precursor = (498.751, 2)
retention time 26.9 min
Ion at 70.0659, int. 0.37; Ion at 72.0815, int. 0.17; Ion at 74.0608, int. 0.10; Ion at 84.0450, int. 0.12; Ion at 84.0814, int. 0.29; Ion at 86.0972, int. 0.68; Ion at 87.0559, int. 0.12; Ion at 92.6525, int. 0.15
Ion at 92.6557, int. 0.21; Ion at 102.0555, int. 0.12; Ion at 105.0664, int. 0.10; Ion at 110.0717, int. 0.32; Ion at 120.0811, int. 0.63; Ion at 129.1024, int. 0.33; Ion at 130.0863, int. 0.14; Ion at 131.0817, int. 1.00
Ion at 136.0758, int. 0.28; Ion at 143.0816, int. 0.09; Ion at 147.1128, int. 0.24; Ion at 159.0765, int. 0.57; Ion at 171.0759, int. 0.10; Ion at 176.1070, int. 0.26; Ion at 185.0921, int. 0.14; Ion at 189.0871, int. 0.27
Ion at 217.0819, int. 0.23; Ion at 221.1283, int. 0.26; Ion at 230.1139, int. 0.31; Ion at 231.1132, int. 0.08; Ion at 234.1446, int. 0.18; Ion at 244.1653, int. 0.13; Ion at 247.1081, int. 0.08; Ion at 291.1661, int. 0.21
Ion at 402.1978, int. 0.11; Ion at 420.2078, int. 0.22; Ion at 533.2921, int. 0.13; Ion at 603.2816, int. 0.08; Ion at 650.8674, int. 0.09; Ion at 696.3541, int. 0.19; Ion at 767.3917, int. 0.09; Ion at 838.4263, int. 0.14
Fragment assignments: imm(E-H2O) (84.0450), imm(K-NH3) (84.0814), imm(L/I) (86.0972), imm(E) (102.0555), y1-H2O+ (129.1024), y1-NH3+ (130.0863), a2+ (131.0817), imm(Y) (136.0758), int(AA) (143.0816), y1+ (147.1128), b2+ (159.0765), b3+ (230.1139), y2+ (234.1446), y3+ (291.1661), y4-H2O+ (402.1978), y4+ (420.2078), y5+ (533.2921), y6+ (696.3541), y7+ (767.3917), y8+ (838.4263)
Rank 1: SAAAYIEGSK (0.99)
Molecular formula: C43H69N11O16
Calculated mass: 995.4924 Da
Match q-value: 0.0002
Neutral mass: 995.487 Da
Order not shown by the fragments: S1-A2

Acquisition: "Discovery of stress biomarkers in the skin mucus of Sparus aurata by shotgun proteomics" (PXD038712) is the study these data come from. Species: Sparus aurata. Experimental condition: material: skin mucus; treatment: hypoxia. Peptides were produced with trypsin as the protease. Instrument = Q Exactive.